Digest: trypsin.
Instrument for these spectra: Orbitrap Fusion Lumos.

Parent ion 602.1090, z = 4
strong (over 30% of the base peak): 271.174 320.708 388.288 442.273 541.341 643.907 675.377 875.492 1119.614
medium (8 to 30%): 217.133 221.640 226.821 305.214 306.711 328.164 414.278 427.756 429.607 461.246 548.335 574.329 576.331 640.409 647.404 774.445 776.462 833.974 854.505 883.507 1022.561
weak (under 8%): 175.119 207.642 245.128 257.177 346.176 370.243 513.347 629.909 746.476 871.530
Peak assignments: b1 = 442.27 | b6^2 = 643.91 | y6 = 675.38 | b2 = 541.34 | b2^2 = 271.17 | y10 = 1119.61 | b3^2 = 320.71 | y8 = 875.49 | b1^2 = 221.64 | y7 = 774.45 | tag ion = 305.21 | y4 = 461.25 | b6^3 = 429.61 | b5^2 = 427.76 | internal VDK(+304.21) = 647.40 | y5 = 574.33 | y11^2 = 776.46 | b3 = 640.41 | y9 = 1022.56 | internal PF-CO = 217.13 | internal DK(+304.21) = 548.34 | y13^2 = 883.51 | b5 = 854.51 | a1 = 414.28 | y12^2 = 833.97 | internal PFT-H2O = 328.16 | internal PFT = 346.18 | internal PF = 245.13 | b4^2 = 370.24 | internal VVDK(+304.21) = 746.48 | y1 = 175.12 | a2 = 513.35
Possible peptides: {"(+304.21)-HVVVDK(+304.21)PFTVTLSQAR": "99%"}
Formula: C97[13C]14H183N25[15N]4O29
Mass error: -0.8 ppm
Share of listed intensity explained: 87%
Bonds covered: 13 of 15
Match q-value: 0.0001
Residues the ladder does not order: S13-A15